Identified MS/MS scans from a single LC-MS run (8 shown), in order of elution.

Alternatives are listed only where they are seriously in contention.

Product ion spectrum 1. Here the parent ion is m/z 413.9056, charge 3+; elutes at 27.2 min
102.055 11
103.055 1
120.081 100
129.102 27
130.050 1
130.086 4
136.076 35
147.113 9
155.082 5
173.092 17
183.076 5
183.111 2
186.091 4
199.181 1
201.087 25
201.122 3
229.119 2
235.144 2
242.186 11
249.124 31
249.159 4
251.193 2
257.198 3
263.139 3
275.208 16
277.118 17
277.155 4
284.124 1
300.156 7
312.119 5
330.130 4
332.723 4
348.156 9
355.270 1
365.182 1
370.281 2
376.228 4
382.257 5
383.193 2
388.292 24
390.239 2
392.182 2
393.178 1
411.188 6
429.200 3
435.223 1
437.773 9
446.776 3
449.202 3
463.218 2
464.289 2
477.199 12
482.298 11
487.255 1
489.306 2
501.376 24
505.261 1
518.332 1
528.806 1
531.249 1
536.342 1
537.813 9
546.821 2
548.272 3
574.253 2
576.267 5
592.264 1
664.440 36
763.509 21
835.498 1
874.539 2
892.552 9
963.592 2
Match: FEAEVYILKK (99%)
What each peak is:
- imm E, 102.055
- imm F, 120.081
- y1-H2O, 129.102
- y1-NH3, 130.086
- imm Y, 136.076
- y1, 147.113
- EA-CO internal, 173.092
- EA-H2O internal, 183.076
- EA internal, 201.087
- EV-CO internal, 201.122
- EV internal, 229.119
- VY-CO internal, 235.144
- LK internal, 242.186
- a2, 249.124
- YI-CO internal, 249.159
- y4^2, 251.193
- y2-H2O, 257.198
- VY internal, 263.139
- y2, 275.208
- b2, 277.118
- YI internal, 277.155
- AEV internal, 300.156
- EAE-H2O internal, 312.119
- EAE internal, 330.130
- y5^2, 332.723
- b3, 348.156
- ILK internal, 355.270
- y3-H2O, 370.281
- y6^2, 382.257
- y3, 388.292
- YIL internal, 390.239
- EVY internal, 392.182
- EAEV internal, 429.200
- y7-H2O^2, 437.773
- y7^2, 446.776
- a4, 449.202
- AEVY internal, 463.218
- b4, 477.199
- y8^2, 482.298
- VYIL internal, 489.306
- y4, 501.376
- YILK internal, 518.332
- y9-H2O^2, 537.813
- y9^2, 546.821
- a5, 548.272
- b5, 576.267
- y5, 664.440
- y6, 763.509
- y7-H2O, 874.539
- y7, 892.552
- y8, 963.592

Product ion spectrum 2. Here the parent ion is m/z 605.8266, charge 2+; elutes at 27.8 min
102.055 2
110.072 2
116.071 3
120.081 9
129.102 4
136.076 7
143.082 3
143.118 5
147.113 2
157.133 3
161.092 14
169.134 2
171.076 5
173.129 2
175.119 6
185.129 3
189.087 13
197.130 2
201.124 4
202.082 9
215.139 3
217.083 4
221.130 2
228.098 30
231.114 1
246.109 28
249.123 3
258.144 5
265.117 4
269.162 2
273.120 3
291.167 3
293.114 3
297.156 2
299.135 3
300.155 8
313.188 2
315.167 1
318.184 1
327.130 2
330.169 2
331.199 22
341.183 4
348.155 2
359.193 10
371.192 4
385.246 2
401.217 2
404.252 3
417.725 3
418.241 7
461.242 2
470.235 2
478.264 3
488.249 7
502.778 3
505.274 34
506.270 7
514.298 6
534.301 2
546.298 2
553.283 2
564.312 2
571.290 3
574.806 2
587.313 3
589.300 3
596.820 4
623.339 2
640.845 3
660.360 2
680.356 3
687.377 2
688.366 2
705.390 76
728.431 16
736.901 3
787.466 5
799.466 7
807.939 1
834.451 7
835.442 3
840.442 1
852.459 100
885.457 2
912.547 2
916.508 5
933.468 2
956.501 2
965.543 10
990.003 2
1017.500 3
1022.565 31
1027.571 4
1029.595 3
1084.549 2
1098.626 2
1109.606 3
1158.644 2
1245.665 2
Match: TSGLFTVSSGVR (99%)
What each peak is:
- imm F, 120.081
- a2, 161.092
- b2-H2O, 171.076
- TV-CO internal, 173.129
- y1, 175.119
- b2, 189.087
- TV internal, 201.124
- FT-CO internal, 221.130
- b3-H2O, 228.098
- FT-H2O internal, 231.114
- b3, 246.109
- FT internal, 249.123
- SGL internal, 258.144
- GLF internal, 318.184
- a4, 331.199
- b4-H2O, 341.183
- b4, 359.193
- y4-NH3, 401.217
- y8-H2O^2, 417.725
- y4, 418.241
- b5-H2O, 488.249
- y10-H2O^2, 502.778
- y5, 505.274
- y11-H2O^2, 546.298
- y6-NH3, 587.313
- b6-H2O, 589.300
- p-H2O^2, 596.820
- y7-H2O, 687.377
- b7-H2O, 688.366
- y7, 705.390
- y8-H2O, 834.451
- y8, 852.459
- y9, 965.543
- y10, 1022.565
- y11, 1109.606

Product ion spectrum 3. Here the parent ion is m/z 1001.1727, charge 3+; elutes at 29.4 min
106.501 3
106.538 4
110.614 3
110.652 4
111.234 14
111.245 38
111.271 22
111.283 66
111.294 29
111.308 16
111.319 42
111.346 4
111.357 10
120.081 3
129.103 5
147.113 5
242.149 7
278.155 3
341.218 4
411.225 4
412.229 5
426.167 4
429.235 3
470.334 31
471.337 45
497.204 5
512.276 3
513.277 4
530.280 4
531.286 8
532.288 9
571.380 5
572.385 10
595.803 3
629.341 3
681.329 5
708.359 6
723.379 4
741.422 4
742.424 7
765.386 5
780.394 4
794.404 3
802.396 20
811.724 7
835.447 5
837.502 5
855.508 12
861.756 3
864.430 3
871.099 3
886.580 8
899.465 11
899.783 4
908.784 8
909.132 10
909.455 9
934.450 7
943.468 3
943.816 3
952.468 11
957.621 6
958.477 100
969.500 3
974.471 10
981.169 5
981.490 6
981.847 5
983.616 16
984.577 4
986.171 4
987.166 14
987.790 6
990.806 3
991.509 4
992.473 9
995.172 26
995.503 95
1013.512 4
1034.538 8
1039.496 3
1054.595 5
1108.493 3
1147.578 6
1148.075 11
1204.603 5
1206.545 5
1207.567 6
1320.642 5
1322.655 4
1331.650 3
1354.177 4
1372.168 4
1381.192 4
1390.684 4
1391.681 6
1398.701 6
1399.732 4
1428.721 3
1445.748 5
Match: LQVVESLRESQENRENRPEWMIMK (90%)
What each peak is:
- y1-H2O, 129.103
- y1, 147.113
- b2, 242.149
- y2, 278.155
- b3, 341.218
- VESL internal, 429.235
- y5, 708.359
- y12^2, 802.396
- b15^2, 899.465
- y7, 934.450
- y15^2, 974.471
- p-H2O^3, 995.172
- p-NH3^3, 995.503
- b17^2, 1034.538
- b9, 1054.595
- b19^2, 1147.578
- b19^2 M+1, 1148.075
- y9, 1204.603
- y21-NH3^2, 1322.655
- b22-NH3^2, 1354.177
- y22-NH3^2, 1372.168
- b12, 1398.701

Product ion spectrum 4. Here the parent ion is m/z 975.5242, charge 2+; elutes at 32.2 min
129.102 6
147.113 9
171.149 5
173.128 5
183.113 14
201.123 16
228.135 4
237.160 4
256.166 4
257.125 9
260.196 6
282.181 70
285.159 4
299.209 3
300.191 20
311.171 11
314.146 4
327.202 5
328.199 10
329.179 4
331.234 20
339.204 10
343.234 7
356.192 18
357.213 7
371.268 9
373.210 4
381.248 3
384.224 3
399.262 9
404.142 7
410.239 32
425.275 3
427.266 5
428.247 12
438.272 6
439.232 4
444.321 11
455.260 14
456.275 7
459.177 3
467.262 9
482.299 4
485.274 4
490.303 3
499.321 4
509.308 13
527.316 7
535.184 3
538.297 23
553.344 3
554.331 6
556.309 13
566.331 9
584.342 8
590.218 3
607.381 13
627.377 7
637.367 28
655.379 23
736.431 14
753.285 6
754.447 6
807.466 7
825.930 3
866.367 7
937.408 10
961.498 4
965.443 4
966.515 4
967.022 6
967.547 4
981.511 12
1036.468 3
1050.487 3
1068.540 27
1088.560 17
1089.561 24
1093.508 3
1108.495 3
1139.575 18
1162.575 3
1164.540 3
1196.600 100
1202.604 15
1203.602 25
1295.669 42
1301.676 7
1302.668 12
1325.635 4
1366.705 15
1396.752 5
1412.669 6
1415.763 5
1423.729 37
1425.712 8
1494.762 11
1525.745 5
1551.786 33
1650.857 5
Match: VTVVGAGAVGASC[+71.0371]AEYIAIK (90%)
What each peak is:
- y1-H2O, 129.102
- y1, 147.113
- a2, 173.128
- b2-H2O, 183.113
- b2, 201.123
- VGA internal, 228.135
- VVG internal, 256.166
- GAGA internal, 257.125
- y2, 260.196
- b3-H2O, 282.181
- b3, 300.191
- VVGA internal, 327.202
- y3, 331.234
- TVVG internal, 357.213
- a4, 371.268
- b4-H2O, 381.248
- b4, 399.262
- b5-H2O, 438.272
- y4, 444.321
- a6, 499.321
- b6-H2O, 509.308
- b6, 527.316
- b7-H2O, 566.331
- b7, 584.342
- y5, 607.381
- b8-H2O, 637.367
- b8, 655.379
- y6, 736.431
- b9, 754.447
- y7, 807.466
- y17^2, 825.930
- p-H2O^2, 966.515
- p-NH3^2, 967.022
- y8, 981.511
- y9, 1068.540
- y10, 1139.575
- y11, 1196.600
- y12, 1295.669
- y13, 1366.705
- y14, 1423.729
- y15, 1494.762
- y16, 1551.786
- y17, 1650.857
Apparently also in the isolation window: SSNDMLVNPEESISGTIR, 2+, precursor 974.97. Ions: b4 404.142, b5 535.184, y10 1088.560, y11 1202.604, y12 1301.676

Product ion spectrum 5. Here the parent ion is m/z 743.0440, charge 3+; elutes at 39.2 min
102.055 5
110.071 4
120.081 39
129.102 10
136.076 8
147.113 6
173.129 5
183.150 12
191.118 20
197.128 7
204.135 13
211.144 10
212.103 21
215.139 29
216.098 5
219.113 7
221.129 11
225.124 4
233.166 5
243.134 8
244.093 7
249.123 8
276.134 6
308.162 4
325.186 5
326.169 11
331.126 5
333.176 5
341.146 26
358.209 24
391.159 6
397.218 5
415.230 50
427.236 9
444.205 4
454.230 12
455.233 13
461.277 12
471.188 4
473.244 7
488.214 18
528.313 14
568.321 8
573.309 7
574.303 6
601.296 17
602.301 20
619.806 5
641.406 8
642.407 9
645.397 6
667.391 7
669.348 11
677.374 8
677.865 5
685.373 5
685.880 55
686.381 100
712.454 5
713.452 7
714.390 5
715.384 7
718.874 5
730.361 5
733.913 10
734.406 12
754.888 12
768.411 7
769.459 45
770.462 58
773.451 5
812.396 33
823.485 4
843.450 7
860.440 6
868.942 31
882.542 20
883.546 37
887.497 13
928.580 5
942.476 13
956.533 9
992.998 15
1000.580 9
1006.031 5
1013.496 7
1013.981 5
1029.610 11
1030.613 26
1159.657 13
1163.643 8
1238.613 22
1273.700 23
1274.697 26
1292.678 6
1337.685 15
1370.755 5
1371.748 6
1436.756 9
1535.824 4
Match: ELTFIDSEEYLNQAIKEGK (99%)
What each peak is:
- a1, 102.055
- imm F, 120.081
- y1-H2O, 129.102
- imm Y, 136.076
- y1, 147.113
- y2, 204.135
- a2, 215.139
- b2-H2O, 225.124
- b2, 243.134
- b3-H2O, 326.169
- y3, 333.176
- y4, 461.277
- b4-H2O, 473.244
- y6, 645.397
- y13^2, 754.888
- y7, 773.451
- y14^2, 812.396
- y15-NH3^2, 860.440
- y15^2, 868.942
- y8, 887.497
- y16^2, 942.476
- y17^2, 992.998
- y9, 1000.580
- y10, 1163.643
- y11, 1292.678
Apparently also in the isolation window: IPNEFIGALIGPGGK, 2+, precursor 741.92. Ions: b2 211.144, b3 325.186, y4 358.209, y5 415.230, b4 454.230, y6 528.313, b5 601.296, y9 769.459, y10 882.542, y11 1029.610

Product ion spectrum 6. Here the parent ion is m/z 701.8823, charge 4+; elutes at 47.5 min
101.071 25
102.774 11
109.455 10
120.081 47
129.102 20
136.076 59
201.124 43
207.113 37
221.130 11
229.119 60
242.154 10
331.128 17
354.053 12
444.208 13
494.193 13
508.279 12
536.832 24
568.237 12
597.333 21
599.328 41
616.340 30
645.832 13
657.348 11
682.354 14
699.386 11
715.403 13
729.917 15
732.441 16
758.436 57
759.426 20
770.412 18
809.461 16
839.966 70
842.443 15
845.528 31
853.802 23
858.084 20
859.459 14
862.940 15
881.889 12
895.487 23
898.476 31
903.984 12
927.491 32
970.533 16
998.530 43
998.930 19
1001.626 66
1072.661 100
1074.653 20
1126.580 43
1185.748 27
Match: VEVLRDGASAQYGSDAIAGVINMVLKK (90%)
What each peak is:
- imm Q, 101.071
- y1-H2O, 129.102
- imm Y, 136.076
- a2, 201.124
- b2, 229.119
- DGAS internal, 331.128
- y10^2, 536.832
- y6-NH3, 715.403
- y14^2, 729.917
- y6, 732.441
- y15^2, 758.436
- y16^2, 839.966
- y7, 845.528
- y25^3, 859.459
- y17-NH3^2, 895.487
- y17^2, 903.984
- b9, 927.491
- a10, 970.533
- b10, 998.530
- y9, 1001.626
- y10, 1072.661
- b11, 1126.580
- y11, 1185.748

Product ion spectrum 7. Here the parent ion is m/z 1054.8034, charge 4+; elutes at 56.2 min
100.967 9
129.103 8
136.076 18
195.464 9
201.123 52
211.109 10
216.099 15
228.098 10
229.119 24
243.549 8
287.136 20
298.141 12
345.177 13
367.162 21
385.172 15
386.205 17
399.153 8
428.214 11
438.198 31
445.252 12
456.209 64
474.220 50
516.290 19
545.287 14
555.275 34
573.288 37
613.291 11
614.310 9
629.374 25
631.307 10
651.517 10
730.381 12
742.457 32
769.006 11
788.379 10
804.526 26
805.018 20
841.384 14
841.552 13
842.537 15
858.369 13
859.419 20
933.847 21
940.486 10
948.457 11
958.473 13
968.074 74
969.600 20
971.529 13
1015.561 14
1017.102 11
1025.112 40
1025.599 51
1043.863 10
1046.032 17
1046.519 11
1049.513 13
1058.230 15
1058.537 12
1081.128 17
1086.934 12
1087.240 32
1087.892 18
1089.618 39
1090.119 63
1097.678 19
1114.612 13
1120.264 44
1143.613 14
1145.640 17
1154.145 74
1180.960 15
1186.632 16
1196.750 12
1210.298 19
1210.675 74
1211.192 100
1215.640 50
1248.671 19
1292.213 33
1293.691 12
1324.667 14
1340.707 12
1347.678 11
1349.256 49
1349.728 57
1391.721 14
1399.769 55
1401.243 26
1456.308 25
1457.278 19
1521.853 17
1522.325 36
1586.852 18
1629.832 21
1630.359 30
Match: EVSSAVSQAVSEMLTNYLEENPDDAKVIVQKVILAAQAR (99%)
What each peak is:
- imm Y, 136.076
- a2, 201.123
- b2-H2O, 211.109
- SQ internal, 216.099
- b2, 229.119
- SQA internal, 287.136
- b3-H2O, 298.141
- VSSA internal, 345.177
- b4-H2O, 385.172
- AVSQ internal, 386.205
- PDDA internal, 399.153
- y4, 445.252
- b5-H2O, 456.209
- b5, 474.220
- y5, 516.290
- b6-H2O, 555.275
- b6, 573.288
- y6, 629.374
- y7, 742.457
- y14^2, 769.006
- b8, 788.379
- y15^2, 804.526
- b9, 859.419
- b10-H2O, 940.486
- b10, 958.473
- y18^2, 968.074
- y19^2, 1025.112
- y20^2, 1089.618
- y20^2 M+1, 1090.119
- y10, 1097.678
- y31^3, 1143.613
- y21-NH3^2, 1145.640
- y21^2, 1154.145
- y11, 1196.750
- y22^2, 1210.675
- y23^2, 1292.213
- y24-NH3^2, 1340.707
- y24^2, 1349.256
- y25^2, 1399.769
- y26^2, 1456.308

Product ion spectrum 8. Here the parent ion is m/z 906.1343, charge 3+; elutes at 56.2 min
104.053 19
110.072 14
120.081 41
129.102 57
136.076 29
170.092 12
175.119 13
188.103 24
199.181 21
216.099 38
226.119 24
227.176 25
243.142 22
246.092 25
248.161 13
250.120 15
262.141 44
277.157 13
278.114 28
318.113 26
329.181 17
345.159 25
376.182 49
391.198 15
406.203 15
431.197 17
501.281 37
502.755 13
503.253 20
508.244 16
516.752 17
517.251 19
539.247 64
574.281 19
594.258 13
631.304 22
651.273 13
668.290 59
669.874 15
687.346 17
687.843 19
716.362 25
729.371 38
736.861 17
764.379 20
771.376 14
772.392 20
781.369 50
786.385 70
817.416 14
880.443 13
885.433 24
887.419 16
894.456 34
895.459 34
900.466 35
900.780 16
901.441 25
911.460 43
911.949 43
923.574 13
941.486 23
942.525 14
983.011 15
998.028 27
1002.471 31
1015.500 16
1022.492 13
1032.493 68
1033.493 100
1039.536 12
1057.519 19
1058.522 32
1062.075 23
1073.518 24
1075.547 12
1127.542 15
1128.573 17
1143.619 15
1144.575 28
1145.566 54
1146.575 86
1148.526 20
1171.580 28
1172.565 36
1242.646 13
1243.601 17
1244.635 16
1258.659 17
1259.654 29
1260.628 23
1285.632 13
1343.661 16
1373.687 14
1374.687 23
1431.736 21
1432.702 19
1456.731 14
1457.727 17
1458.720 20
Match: ADMLYKLADEIDANTEHLAQLLTK (90%)
What each peak is:
- imm M, 104.053
- imm H, 110.072
- y1-H2O, 129.102
- imm Y, 136.076
- y2, 248.161
- b3, 318.113
- b4, 431.197
- b5, 594.258
- y12^2, 669.874
- p-NH3^3, 900.466
- y8, 923.574
- y17^2, 941.486
- y18^2, 998.028
- b18^2, 1022.492
- y19^2, 1062.075
Apparently also in the isolation window: NMVTGAAQMDGAILVVAATDGPMPQTR, 3+, precursor 905.78. Ions: y1 175.119, b2 246.092, b3 345.159, y4 501.281, y6 729.371, y9 1002.471

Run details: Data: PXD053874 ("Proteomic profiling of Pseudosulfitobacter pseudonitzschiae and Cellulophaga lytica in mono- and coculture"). The study covers Cellulophaga lytica and Pseudosulfitobacter pseudonitzschiae. Conditions of this sample: material: cells from agar colonies; medium: RMAR agar (1.2% agar). Enzymatic digestion was performed using trypsin. The fragmentation method was HCD, and the measurements were made on Orbitrap Exploris 480.